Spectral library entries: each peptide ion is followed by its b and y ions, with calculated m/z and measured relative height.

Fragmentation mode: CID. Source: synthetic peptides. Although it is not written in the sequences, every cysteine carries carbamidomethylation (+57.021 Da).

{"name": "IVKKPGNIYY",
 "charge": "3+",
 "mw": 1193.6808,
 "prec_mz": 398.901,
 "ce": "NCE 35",
 "peak_list": [[171.13, 1, "b3^2"], [182.08, 509, "y1"], [213.16, 275, "b2"], [312.22, 1, "b6^2"], [341.25, 3, "b3"], [345.14, 42, "y2"], [369.24, 3, "b7^2"], [425.78, 63, "b8^2"], [458.23, 1, "y3"], [469.35, 2, "b4"], [491.77, 62, "y8^2"], [507.31, 999, "b9^2"], [541.31, 58, "y9^2"], [566.40, 2, "b5"], [629.29, 1, "y5"], [726.35, 1, "y6"], [737.47, 3, "b7"], [850.55, 1, "b8"]]}

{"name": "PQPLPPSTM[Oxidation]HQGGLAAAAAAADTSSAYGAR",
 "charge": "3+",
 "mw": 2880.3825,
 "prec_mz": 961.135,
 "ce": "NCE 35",
 "peak_list": [[303.18, 28, "y3"], [323.17, 8, "b3"], [356.17, 5, "y7^2"], [436.26, 94, "b4"], [464.21, 17, "y9^2"], [466.24, 72, "y4"], [533.31, 13, "b5"], [537.28, 46, "y5"], [551.77, 5, "b10^2"], [570.77, 8, "y12^2"], [606.29, 21, "y13^2"], [615.80, 14, "b11^2"], [624.31, 116, "y6"], [630.36, 5, "b6"], [644.31, 14, "b12^2"], [677.32, 90, "y15^2"], [711.34, 115, "y7"], [717.39, 32, "b7"], [729.36, 53, "b14^2"], [764.88, 56, "b15^2"], [769.38, 15, "y17^2"], [797.89, 10, "y18^2"], [800.40, 120, "b16^2"], [812.39, 165, "y8"], [818.44, 28, "b8"], [835.92, 227, "b17^2"], [871.44, 302, "b18^2"], [890.43, 22, "y20^2"], [906.96, 528, "b19^2"], [927.42, 306, "y9"], [942.48, 522, "b20^2"], [965.48, 3, "b9"], [977.99, 165, "b21^2"], [998.45, 421, "y10"], [1032.48, 12, "y22^2"], [1035.51, 178, "b22^2"], [1069.49, 280, "y11"], [1083.01, 17, "y23^2"], [1086.03, 147, "b23^2"], [1102.54, 19, "b10"], [1126.52, 17, "y24^2"], [1129.55, 172, "b24^2"], [1140.53, 225, "y12"], [1173.06, 41, "b25^2"], [1175.05, 17, "y25^2"], [1208.58, 152, "b26^2"], [1211.57, 181, "y13"], [1223.57, 820, "y26^2"], [1230.59, 20, "b11"], [1280.12, 35, "y27^2"], [1282.60, 76, "y14"], [1287.61, 16, "b12"], [1290.11, 187, "b27^2"], [1318.62, 41, "b28^2"], [1328.64, 999, "y28^2"], [1344.64, 3, "b13"], [1353.64, 89, "y15"], [1392.67, 1, "y29^2"], [1424.68, 31, "y16"], [1457.72, 9, "b14"], [1528.76, 20, "b15"], [1537.76, 5, "y17"], [1599.79, 9, "b16"], [1651.80, 11, "y19"], [1670.83, 1, "b17"], [1741.87, 1, "b18"], [1779.86, 2, "y20"], [1812.91, 1, "b19"], [1954.98, 1, "b21"]]}

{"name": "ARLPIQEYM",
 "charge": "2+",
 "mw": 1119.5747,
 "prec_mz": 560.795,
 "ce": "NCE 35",
 "peak_list": [[228.15, 52, "b2"], [276.19, 2, "b5^2"], [313.12, 226, "y2"], [340.22, 4, "b6^2"], [341.23, 60, "b3"], [404.74, 83, "b7^2"], [438.28, 13, "b4"], [442.16, 106, "y3"], [486.27, 999, "b8^2"], [525.28, 14, "y8^2"], [551.37, 440, "b5"], [570.22, 56, "y4"], [679.42, 240, "b6"], [683.31, 5, "y5"], [780.36, 65, "y6"], [808.47, 352, "b7"], [893.44, 96, "y7"], [971.53, 313, "b8"]]}